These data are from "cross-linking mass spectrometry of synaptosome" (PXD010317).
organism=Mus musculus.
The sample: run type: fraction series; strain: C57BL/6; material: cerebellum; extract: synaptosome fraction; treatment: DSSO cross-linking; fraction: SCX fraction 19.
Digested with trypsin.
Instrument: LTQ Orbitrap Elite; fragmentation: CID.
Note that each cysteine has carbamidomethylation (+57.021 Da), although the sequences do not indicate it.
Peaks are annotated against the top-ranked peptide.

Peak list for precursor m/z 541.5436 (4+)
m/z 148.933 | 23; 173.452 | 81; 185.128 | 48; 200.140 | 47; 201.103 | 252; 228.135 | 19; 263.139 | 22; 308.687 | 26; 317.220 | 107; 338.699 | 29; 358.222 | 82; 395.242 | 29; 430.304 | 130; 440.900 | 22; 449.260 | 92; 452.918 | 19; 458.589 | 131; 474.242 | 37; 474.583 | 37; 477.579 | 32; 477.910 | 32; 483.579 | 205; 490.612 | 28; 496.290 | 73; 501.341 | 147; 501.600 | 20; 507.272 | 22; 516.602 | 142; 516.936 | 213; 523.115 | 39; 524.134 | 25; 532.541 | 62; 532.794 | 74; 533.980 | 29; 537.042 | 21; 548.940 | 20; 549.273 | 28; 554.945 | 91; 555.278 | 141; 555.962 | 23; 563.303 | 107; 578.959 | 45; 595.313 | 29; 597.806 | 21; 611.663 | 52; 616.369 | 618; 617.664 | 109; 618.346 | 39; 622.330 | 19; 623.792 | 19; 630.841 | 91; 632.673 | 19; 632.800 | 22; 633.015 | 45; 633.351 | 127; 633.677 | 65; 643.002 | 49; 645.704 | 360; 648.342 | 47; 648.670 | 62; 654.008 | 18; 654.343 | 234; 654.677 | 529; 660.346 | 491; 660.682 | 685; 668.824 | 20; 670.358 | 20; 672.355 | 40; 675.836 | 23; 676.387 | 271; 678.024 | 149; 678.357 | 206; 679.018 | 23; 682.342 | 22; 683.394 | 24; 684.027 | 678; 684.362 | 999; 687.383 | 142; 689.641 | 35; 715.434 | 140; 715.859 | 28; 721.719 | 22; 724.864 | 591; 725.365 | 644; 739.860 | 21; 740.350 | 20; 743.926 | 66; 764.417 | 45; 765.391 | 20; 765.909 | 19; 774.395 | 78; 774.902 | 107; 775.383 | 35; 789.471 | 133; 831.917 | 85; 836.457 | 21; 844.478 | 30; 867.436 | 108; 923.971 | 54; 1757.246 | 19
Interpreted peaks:
| m/z | ion |
|---|---|
| 317.220 | y(3) |
| 430.304 | y(4) |
| 501.341 | y(5) |
| 616.369 | y(6) |
| 308.687 | y(6)^2 |
| 715.434 | y(7) |
| 358.222 | y(7)^2 |
| 844.478 | y(8) |
| 764.417 | y(14)^2 |
| 617.664 | y(16)^3 |
| 684.027 | y(18)^3 |
| 185.128 | b(2) |
| 660.346 | b(11)^2 |
| 724.864 | b(12)^2 |
| 483.579 | b(12)^3 |
| 774.395 | b(13)^2 |
| 516.602 | b(13)^3 |
| 831.917 | b(14)^2 |
| 554.945 | b(14)^3 |
| 867.436 | b(15)^2 |
| 923.971 | b(16)^2 |
| 654.008 | b(17)^3 |
| 715.859 | b(12)-H2O^2 |
| 765.391 | b(13)-H2O^2 |
| 537.042 | precursor-H2O^4 |
| 721.719 | precursor^3 |
| 516.936 | b(13)^3 isotope |
| 555.278 | b(14)^3 isotope |
| 684.362 | y(18)^3 isotope |
| 725.365 | b(12)^2 isotope |
| 774.902 | b(13)^2 isotope |
Candidate sequences: {"IAQWHSLKPEEEVDALLGK": "99%"}
Modified residues: none
Molecular formula: C98H155N25O30
Calculated monoisotopic mass: 2162.1372 Da
Error: +3.8 ppm
Bond coverage: 11 of 18
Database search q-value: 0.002
Protein: Synaptotagmin-2 (Syt2, P46097)
Cleavage: one end was not made by the enzyme
Residues whose order the peaks leave open: W4-H5, S6-E11, G18-K19